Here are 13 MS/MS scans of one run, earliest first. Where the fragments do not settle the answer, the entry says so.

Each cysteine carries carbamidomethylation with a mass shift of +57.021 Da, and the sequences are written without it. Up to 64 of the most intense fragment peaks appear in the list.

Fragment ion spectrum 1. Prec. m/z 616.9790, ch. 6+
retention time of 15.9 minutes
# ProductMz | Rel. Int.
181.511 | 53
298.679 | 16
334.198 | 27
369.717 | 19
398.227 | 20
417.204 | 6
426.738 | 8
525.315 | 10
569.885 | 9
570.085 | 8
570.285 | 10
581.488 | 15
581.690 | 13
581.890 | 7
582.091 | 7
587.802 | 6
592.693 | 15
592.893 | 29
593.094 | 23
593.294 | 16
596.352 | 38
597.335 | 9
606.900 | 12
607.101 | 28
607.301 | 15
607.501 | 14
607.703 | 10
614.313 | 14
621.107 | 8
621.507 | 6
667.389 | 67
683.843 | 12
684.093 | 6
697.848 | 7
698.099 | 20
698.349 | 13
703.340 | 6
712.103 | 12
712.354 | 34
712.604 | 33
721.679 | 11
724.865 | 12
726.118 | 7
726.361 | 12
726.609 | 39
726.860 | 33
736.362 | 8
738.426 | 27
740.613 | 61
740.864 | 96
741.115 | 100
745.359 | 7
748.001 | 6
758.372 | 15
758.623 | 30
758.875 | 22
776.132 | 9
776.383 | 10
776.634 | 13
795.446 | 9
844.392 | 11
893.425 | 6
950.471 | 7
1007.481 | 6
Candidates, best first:
  RPLSAAAAGGGGGGGKPAHLDLVVDRADAM(+15.99)DAEAELHK - low, 60%
Observed mass: 3695.830 Da
Labelled peaks: 667.389 (b7), 596.352 (b6), 738.426 (b8), 334.198 (b7++), 398.227 (b9++), 369.717 (b8++), 298.679 (b6++), 525.315 (b5), 597.335 (y5), 795.446 (b9), 426.738 (b10++), 893.425 (y16++), 1007.481 (y18++)

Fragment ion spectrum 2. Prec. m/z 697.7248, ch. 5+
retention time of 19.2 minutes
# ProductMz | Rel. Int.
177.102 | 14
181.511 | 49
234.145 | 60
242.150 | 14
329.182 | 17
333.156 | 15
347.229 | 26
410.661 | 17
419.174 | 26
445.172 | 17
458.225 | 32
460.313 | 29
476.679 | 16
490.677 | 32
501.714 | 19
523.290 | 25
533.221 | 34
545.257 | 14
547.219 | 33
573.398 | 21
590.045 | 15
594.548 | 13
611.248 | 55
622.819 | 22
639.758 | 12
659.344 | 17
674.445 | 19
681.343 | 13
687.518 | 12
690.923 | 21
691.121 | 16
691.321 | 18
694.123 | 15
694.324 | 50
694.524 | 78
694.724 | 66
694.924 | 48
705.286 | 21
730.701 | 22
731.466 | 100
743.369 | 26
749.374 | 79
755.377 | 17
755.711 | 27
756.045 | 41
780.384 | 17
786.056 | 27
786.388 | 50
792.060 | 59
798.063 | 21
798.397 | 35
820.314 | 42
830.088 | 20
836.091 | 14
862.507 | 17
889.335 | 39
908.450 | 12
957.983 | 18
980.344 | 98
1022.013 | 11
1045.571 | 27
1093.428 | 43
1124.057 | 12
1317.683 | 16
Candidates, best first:
  KEAESCDCLQGFQVCHSLGGGTGSGMGTLLISK - very high, 99%
Elemental formula: C143H234N42O51S4 | Observed mass: 3483.588 Da | Residues whose order the peaks leave open: K1-A3, F12-G25, S32-K33
Labelled peaks: 731.466 (y7), 980.344 (b8), 694.524 (prec-NH3^5 13C), 694.724 (prec-NH3^5 13C2), 234.145 (y2), 611.248 (b10++), 694.324 (prec-NH3^5), 694.924 (prec-NH3^5 13C3), 1093.428 (b9), 820.314 (b7), 756.045 (y23+++ 13C2), 798.397 (y24+++ 13C), 547.219 (b9++), 458.225 (b4), 490.677 (b8++), 460.313 (y4), 755.711 (y23+++ 13C), 1045.571 (y11-H2O), 347.229 (y3), 523.290 (y11-H2O++), 798.063 (y24+++), 573.398 (y5), 705.286 (b6), 674.445 (y6), 957.983 (y20-NH3++), 659.344 (y15-H2O++), 410.661 (b7++), 862.507 (y8), 755.377 (y23+++), 329.182 (b3), 1317.683 (y15-H2O), 694.123 (prec-H2O^5), 333.156 (internal QGF), 242.150 (internal LQ), 545.257 (b5), 1124.057 (y23-NH3++), 639.758 (b11++), 1022.013 (y21-NH3++)

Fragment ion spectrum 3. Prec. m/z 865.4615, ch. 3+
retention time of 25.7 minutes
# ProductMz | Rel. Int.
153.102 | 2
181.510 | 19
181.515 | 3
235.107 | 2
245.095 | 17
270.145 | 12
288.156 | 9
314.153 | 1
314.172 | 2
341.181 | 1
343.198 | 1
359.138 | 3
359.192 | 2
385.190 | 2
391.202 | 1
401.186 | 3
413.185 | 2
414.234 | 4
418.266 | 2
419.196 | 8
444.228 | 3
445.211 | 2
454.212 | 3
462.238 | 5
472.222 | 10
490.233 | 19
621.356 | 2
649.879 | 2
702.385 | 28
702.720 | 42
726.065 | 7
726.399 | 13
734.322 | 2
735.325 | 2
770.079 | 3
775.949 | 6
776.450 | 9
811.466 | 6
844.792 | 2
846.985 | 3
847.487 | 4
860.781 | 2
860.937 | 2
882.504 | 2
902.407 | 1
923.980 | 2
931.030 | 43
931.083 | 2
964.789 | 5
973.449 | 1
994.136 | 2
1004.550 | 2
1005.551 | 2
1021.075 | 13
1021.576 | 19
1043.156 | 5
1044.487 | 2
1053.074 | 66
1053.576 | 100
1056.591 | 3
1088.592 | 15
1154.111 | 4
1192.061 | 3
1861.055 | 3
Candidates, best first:
  SSLMAPM(+15.99)PAAAPGVRPDVTTPIASLK - high, 90%
Elemental formula: C113H192N30O35S2 | Observed mass: 2593.363 Da | Residues whose order the peaks leave open: S1-L3, P12-I22, A23-K26
Labelled peaks: 1053.576 (y21++ 13C), 1053.074 (y21++), 931.030 (y19++), 490.233 (b5), 1021.576 (y21-CH4SO++ 13C), 1088.592 (y22++), 1021.075 (y21-CH4SO++), 270.145 (b3-H2O), 472.222 (b5-H2O), 288.156 (b3), 776.450 (y15++ 13C), 419.196 (b4), 775.949 (y15++), 811.466 (y16++), 462.238 (a5), 847.487 (y17++ 13C), 1154.111 (y23++), 846.985 (y17++), 1056.591 (y22-CH4SO++), 1861.055 (y19), 401.186 (b4-H2O), 1044.487 (b11), 413.185 (internal APM(+15.99)P), 734.322 (b7), 1004.550 (y20++), 882.504 (y18++), 418.266 (y4), 973.449 (b10), 902.407 (b9), 391.202 (a4)

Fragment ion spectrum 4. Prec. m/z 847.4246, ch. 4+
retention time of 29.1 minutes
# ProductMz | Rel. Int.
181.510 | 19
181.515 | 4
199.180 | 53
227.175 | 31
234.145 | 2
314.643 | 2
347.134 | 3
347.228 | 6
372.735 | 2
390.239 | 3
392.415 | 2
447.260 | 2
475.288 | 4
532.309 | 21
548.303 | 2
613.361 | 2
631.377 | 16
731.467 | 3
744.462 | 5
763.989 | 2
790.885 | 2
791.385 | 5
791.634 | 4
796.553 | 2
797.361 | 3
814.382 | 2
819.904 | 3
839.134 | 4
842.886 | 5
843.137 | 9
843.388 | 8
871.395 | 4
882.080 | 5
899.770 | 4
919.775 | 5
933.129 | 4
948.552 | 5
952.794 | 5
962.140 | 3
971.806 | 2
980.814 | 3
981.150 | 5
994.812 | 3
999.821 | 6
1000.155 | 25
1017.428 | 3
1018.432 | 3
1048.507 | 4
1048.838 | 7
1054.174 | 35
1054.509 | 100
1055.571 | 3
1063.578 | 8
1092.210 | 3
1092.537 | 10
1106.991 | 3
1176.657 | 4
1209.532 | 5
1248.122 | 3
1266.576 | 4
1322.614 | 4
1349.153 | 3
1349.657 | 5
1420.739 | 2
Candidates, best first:
  IIYGGSVSDTNCKDLSKQEDIDGFLVGGASLK - high, 90%
Elemental formula: C146H236N38O52S | Observed mass: 3385.669 Da | Residues whose order the peaks leave open: G5-V7, S8-D9, T10-Q18, G23-F24, G28-A29, S30-K32
Labelled peaks: 1054.509 (y30+++ 13C), 199.180 (a2), 1054.174 (y30+++), 227.175 (b2), 532.309 (y6), 631.377 (y7), 1063.578 (y11), 347.228 (y3), 999.821 (y29+++), 981.150 (y28+++ 13C), 744.462 (y8), 948.552 (y10), 1349.657 (y25++ 13C), 899.770 (y25+++), 475.288 (y5), 1176.657 (y12), 1048.507 (b19++), 1248.122 (y23++), 980.814 (y28+++), 1349.153 (y25++), 390.239 (b3), 790.885 (y30++++), 613.361 (y7-H2O), 372.735 (y8++), 1420.739 (y14), 447.260 (b4)

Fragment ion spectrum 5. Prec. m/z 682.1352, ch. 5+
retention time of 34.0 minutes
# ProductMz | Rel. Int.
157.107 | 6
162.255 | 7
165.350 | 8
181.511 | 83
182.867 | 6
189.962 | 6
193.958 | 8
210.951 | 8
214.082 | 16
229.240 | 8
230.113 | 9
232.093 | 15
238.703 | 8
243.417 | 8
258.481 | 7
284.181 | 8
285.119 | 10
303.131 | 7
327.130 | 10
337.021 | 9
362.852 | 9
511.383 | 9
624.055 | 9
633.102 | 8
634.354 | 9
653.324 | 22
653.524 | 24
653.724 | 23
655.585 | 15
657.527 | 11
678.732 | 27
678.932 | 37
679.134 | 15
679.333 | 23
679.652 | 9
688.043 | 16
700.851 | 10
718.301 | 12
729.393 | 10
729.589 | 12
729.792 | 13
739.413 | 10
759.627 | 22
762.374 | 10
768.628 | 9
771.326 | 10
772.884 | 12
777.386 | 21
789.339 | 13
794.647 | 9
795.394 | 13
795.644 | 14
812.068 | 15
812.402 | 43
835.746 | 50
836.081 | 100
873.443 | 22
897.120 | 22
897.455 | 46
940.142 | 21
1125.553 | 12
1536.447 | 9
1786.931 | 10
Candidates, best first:
  SGSAADTQAIAGYVQHFIAQHQAEEGEHINVK - high, 90%
Elemental formula: C147H224N44O50 | Observed mass: 3405.640 Da | Residues whose order the peaks leave open: S1-G2, A5-Q8, G12-I18, A19-Q22, A23-G26, E27-K32
Labelled peaks: 836.081 (y22+++ 13C), 835.746 (y22+++), 897.455 (y24+++ 13C), 678.932 (prec-NH3^5 13C), 678.732 (prec-NH3^5), 653.524 (y30^5 13C), 679.333 (prec-NH3^5 13C3), 653.724 (y30^5 13C2), 897.120 (y24+++), 873.443 (y23+++), 653.324 (y30^5), 214.082 (b3-H2O), 232.093 (b3), 812.068 (y21+++), 679.134 (prec-NH3^5 13C2), 795.394 (y14++), 789.339 (b9), 1125.553 (y10), 718.301 (b8), 285.119 (b4-H2O), 739.413 (y6), 771.326 (b9-H2O), 230.113 (internal SAA), 303.131 (b4)

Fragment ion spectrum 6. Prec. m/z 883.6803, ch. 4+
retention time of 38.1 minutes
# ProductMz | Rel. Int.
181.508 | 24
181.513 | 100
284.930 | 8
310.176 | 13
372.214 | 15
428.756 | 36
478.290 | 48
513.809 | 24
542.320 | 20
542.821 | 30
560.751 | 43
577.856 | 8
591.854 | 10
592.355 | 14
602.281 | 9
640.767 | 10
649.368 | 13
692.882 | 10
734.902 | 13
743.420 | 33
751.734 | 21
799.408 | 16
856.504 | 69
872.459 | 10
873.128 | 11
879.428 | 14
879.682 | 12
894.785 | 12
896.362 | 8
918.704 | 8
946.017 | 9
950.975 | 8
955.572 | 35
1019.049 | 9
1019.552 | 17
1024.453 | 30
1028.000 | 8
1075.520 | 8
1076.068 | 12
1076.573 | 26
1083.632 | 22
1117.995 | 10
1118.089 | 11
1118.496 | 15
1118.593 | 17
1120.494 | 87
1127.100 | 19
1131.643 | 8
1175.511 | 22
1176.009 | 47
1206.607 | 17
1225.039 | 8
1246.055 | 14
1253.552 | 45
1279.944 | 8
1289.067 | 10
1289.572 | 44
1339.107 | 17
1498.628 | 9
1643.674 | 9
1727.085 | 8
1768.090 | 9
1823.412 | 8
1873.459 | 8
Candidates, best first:
  RPYGVGLLVAGVDSTGPHLFNTCPSGNYYEYK - high, 90%
Elemental formula: C160H235N41O48S | Observed mass: 3530.692 Da | Residues whose order the peaks leave open: R1-L7, T15-F20, P24-Y28, Y29-E30, Y31-K32
Labelled peaks: 1120.494 (y9), 856.504 (b8), 478.290 (b9++), 1176.009 (y20++ 13C), 1253.552 (y22++), 560.751 (y9++), 428.756 (b8++), 955.572 (b9), 743.420 (b7), 1076.573 (b21++ 13C), 513.809 (b10++), 1083.632 (b11), 1175.511 (y20++), 542.320 (b11++), 1019.552 (b20++ 13C), 1206.607 (b23++), 1118.593 (b22-NH3++ 13C), 1118.496 (y19++ 13C), 372.214 (b7++), 879.428 (prec-NH3++++), 592.355 (b12++ 13C), 310.176 (y2), 649.368 (b13++), 879.682 (prec-NH3++++ 13C), 1076.068 (b21++), 1118.089 (b22-NH3++), 591.854 (b12++), 1289.067 (y23++), 1117.995 (y19++), 640.767 (y10++), 692.882 (b14++), 1019.049 (b20++), 602.281 (y4), 1225.039 (y21++)

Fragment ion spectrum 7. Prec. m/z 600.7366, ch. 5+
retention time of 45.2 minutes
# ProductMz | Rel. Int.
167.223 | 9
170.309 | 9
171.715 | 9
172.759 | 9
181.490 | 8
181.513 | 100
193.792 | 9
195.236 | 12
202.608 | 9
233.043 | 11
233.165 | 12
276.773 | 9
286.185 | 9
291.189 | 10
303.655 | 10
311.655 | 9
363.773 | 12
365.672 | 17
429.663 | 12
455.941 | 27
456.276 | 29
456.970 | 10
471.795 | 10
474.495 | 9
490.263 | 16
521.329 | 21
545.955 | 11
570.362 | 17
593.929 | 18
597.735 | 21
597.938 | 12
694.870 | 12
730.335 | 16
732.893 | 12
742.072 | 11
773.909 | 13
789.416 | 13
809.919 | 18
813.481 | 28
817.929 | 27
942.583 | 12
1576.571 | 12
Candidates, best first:
  KDSGNIDILVHSLANGPEVVKPLLEVSR - low, 60%
Observed mass: 2998.647 Da
Labelled peaks: 456.276 (y12+++ 13C), 813.481 (y7), 455.941 (y12+++), 817.929 (b16++), 570.362 (y10++), 365.672 (b7++), 730.335 (b7), 490.263 (y4), 789.416 (b15++)

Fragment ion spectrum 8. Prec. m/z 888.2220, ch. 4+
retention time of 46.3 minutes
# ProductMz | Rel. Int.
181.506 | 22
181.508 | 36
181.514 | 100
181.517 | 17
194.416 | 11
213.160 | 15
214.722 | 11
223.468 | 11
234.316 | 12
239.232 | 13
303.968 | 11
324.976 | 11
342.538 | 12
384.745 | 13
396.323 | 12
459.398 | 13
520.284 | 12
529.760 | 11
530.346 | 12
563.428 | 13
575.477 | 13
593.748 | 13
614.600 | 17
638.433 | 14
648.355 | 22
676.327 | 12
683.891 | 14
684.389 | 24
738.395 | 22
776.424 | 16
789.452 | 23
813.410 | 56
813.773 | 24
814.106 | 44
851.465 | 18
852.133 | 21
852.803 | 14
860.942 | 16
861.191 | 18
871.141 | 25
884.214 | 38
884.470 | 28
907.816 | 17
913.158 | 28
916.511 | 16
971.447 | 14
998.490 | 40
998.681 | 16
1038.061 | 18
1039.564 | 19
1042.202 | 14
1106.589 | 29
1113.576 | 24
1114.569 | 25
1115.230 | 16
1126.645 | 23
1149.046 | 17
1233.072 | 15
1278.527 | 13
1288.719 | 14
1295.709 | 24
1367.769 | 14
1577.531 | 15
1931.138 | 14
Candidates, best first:
  LVITPLTDRCYRTLMGAIHLNLGGAPEGPAGTGK - very low, 30%
  LVITPLTDRCYRTLMGALHLNLGGAPEGPAGTGK - very low, 30%
Observed mass: 3548.859 Da
Labelled peaks (top candidate): 813.410 (y9), 814.106 (b21+++ 13C), 998.490 (y12), 1106.589 (b19++), 913.158 (b25+++), 813.773 (b21+++), 851.465 (b22+++), 1038.061 (b18++), 213.160 (b2)

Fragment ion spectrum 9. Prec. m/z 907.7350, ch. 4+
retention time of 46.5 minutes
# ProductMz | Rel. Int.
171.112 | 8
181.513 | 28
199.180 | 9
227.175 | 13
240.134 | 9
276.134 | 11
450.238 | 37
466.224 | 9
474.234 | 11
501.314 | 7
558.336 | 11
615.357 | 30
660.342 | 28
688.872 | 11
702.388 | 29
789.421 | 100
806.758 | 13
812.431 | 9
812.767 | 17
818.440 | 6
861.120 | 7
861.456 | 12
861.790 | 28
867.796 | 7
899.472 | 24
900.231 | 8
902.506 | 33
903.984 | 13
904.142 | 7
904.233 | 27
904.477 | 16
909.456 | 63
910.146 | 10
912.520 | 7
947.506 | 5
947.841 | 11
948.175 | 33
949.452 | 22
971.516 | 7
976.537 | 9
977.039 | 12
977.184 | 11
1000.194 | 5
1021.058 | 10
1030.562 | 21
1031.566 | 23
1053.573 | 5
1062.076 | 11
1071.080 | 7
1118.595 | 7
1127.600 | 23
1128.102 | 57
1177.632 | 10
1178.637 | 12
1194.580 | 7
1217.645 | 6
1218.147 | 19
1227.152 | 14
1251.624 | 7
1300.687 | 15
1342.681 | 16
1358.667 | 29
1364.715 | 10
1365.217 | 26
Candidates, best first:
  LLILDNPHKFPVSFTVESTNPTFQISSGGGGVIR - high, 90%
Elemental formula: C165H259N43O49 | Observed mass: 3626.911 Da | Residues whose order the peaks leave open: I3-T22, G30-R34
Labelled peaks: 789.421 (y9), 902.506 (y10), 615.357 (y7), 702.388 (y8), 1031.566 (y11 13C), 1030.562 (y11), 227.175 (b2), 1178.637 (y12 13C), 558.336 (y6), 474.234 (internal PTFQ), 1177.632 (y12), 199.180 (a2), 1118.595 (b20-NH3++), 501.314 (y5), 1217.645 (b22-NH3++)

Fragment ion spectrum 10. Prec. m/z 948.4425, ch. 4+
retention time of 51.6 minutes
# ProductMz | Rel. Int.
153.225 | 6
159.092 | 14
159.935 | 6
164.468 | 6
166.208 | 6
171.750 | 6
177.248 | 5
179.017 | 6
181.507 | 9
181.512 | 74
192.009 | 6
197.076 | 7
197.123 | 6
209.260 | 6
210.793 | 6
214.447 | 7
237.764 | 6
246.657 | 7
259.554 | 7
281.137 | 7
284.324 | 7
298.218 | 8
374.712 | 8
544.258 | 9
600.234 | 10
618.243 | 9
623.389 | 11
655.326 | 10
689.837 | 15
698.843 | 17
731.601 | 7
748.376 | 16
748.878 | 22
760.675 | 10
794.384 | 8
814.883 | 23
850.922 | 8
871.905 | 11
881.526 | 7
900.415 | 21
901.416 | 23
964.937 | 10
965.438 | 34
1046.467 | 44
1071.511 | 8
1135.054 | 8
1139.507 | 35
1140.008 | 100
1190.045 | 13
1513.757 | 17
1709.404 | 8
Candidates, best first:
  EEDMIKPQVGISSVWYEGNPCNMHLMDLAAEVK - low, 60%
Observed mass: 3789.741 Da
Labelled peaks: 1046.467 (y18++), 1139.507 (y19++), 814.883 (y14++), 748.878 (b14-H2O++ 13C), 900.415 (y16++), 698.843 (b13-H2O++), 1513.757 (b14), 748.376 (b14-H2O++), 159.092 (imm. W), 871.905 (y15++), 600.234 (b5-H2O), 655.326 (b12-H2O++), 964.937 (y17++), 618.243 (b5)

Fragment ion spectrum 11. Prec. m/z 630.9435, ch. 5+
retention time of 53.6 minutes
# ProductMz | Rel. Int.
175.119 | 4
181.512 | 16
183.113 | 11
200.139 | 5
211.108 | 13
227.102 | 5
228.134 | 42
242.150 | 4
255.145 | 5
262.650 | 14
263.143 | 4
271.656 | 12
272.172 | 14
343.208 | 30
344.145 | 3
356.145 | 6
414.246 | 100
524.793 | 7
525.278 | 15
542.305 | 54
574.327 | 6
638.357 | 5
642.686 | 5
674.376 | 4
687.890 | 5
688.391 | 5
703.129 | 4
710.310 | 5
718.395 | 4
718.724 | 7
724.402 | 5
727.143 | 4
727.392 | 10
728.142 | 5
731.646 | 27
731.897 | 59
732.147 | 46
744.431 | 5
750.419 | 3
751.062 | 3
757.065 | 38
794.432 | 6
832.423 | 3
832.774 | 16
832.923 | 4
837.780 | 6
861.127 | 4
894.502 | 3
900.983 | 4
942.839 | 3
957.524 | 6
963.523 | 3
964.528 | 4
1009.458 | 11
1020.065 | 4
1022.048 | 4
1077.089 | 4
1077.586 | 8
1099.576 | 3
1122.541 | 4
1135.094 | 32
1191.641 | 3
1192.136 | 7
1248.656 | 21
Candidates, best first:
  LNPEELGVRPVAVLGELGHATIDDLQAAPR - high, 90%
Elemental formula: C138H228N40O44 | Observed mass: 3149.681 Da | Residues whose order the peaks leave open: L1-N2, E4-A12, G15-A20, I22-D23
Labelled peaks: 414.246 (y4), 542.305 (y5), 228.134 (b2), 343.208 (y3), 1248.656 (b24++), 832.774 (b24+++), 525.278 (y5-NH3), 272.172 (y2), 211.108 (b2-NH3), 271.656 (y5++), 1077.586 (b21++ 13C), 718.724 (b21+++ 13C), 794.432 (b23+++), 356.145 (internal PEE), 638.357 (b12++), 255.145 (y2-NH3), 227.102 (internal PE), 688.391 (b13++ 13C), 200.139 (a2), 744.431 (b14++), 687.890 (b13++), 832.923 (y16++ 13C), 175.119 (y1), 1077.089 (b21++), 263.143 (y5-NH3++), 718.395 (b21+++), 242.150 (internal LQ), 942.839 (y27+++), 832.423 (y16++), 1099.576 (y10), 344.145 (internal IDD)

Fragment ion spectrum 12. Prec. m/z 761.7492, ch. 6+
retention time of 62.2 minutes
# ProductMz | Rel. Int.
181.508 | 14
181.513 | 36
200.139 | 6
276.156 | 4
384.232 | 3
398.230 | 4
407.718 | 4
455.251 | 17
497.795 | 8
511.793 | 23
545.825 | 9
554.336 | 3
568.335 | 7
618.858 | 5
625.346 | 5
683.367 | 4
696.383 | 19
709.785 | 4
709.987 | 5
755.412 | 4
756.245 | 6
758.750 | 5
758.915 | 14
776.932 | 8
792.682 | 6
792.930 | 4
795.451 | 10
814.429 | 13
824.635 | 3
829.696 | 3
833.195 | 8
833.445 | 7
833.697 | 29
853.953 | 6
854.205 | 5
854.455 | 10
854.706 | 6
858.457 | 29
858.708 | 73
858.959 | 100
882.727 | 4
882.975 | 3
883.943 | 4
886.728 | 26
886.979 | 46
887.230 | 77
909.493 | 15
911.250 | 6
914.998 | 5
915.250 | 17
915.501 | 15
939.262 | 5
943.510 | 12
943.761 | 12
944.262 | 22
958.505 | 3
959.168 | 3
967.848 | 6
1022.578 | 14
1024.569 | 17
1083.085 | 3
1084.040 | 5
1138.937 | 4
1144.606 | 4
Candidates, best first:
  FGHLGLAVNLITYDDRINLFKIEQELGTEIKPIPAQIEEK - high, 90%
Elemental formula: C209H334N52O62 | Observed mass: 4564.452 Da | Residues whose order the peaks leave open: F1-L6, Y13-K21, I22-L26, G27-K31, P32-I33, P34-E38, E39-K40
Labelled peaks: 511.793 (b10++), 696.383 (b7), 455.251 (b9++), 1024.569 (y9), 909.493 (b9), 1022.578 (b10), 758.915 (prec-NH3^6), 814.429 (y7), 795.451 (b8), 776.932 (y14++), 568.335 (b11++), 758.750 (prec-H2O^6), 625.346 (b6), 618.858 (b12++), 276.156 (y2), 398.230 (b8++), 407.718 (y7++), 384.232 (internal RIN), 1083.085 (y19++)

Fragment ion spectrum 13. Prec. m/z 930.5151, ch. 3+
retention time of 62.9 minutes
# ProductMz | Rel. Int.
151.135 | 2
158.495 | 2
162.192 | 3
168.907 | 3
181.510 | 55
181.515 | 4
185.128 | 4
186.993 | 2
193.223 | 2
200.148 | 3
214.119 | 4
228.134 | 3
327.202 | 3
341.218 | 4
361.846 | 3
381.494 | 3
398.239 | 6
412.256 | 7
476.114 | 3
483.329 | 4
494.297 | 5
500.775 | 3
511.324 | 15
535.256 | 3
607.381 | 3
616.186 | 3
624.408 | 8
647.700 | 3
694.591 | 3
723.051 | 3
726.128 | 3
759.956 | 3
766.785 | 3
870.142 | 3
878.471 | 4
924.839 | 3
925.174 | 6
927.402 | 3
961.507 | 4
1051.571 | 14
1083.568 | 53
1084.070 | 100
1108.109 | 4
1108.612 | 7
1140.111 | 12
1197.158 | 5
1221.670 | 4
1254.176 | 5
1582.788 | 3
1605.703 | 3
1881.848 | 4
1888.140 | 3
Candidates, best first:
  LAVNLIPFPRLHFFM(+15.99)VGFTPLTSR - high, 90%
Elemental formula: C134H205N33O30S | Observed mass: 2788.523 Da | Residues whose order the peaks leave open: L1-A2, V3-N4, P7-F8, P9-F13, F14-V16, G17-R24
Labelled peaks: 1084.070 (y18++ 13C), 1083.568 (y18++), 511.324 (b5), 1051.571 (y18-CH4SO++), 1140.111 (y19++), 624.408 (b6), 1108.612 (y19-CH4SO++ 13C), 925.174 (prec-NH3+++ 13C), 398.239 (b4), 494.297 (b5-NH3), 341.218 (internal NLI), 961.507 (y16++), 185.128 (b2), 878.471 (y8), 483.329 (a5), 1108.109 (y19-CH4SO++), 327.202 (internal VNL), 924.839 (prec-NH3+++), 759.956 (b13++), 607.381 (b6-NH3)

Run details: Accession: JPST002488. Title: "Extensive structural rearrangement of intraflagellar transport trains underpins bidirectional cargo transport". The biological source of the sample is Chlamydomonas reinhardtii. Conditions of this sample: strain: CC-4422 (dhc1b-3, mt+); genotype: dhc1b-3 temperature-sensitive dynein-2 heavy chain mutant; material: cilia; treatment: 34 °C for 10 hours, in situ DSSO cross-linking; medium: Tris-acetate-phosphate (TAP); extract: DSSO cross-linked peptides, size exclusion chromatography fraction; fraction: SEC A4. The proteins were cleaved with trypsin. Data acquired on Orbitrap Eclipse.